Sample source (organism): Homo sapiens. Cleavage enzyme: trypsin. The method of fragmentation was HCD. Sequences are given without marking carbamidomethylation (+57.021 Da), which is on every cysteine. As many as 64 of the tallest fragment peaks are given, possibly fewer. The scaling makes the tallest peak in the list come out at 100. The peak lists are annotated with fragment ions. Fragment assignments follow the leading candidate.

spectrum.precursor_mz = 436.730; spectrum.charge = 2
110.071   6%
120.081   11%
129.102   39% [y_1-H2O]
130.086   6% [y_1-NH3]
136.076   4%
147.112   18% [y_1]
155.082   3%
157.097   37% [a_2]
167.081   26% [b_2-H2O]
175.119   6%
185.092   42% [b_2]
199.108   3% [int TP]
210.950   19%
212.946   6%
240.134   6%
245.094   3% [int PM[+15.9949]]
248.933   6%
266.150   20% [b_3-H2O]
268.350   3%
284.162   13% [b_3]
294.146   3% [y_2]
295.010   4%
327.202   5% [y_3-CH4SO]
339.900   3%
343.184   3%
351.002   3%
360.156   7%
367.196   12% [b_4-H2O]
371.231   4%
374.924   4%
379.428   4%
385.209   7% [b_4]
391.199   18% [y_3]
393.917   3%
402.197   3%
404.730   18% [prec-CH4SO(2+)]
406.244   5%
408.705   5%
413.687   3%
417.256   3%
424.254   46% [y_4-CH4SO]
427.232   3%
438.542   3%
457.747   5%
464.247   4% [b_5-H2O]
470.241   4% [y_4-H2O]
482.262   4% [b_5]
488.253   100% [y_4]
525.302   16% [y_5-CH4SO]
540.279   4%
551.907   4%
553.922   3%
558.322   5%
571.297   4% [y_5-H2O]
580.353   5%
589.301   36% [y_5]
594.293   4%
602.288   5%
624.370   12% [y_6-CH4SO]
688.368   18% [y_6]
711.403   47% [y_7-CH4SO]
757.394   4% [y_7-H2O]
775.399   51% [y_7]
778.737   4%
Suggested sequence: PSVTPPM[+15.9949]K (99%)
Chemical formula: C38H65N9O12S
Theoretical neutral mass: 871.4473 Da
Bond coverage: 7 of 7
Protein's organism: Homo sapiens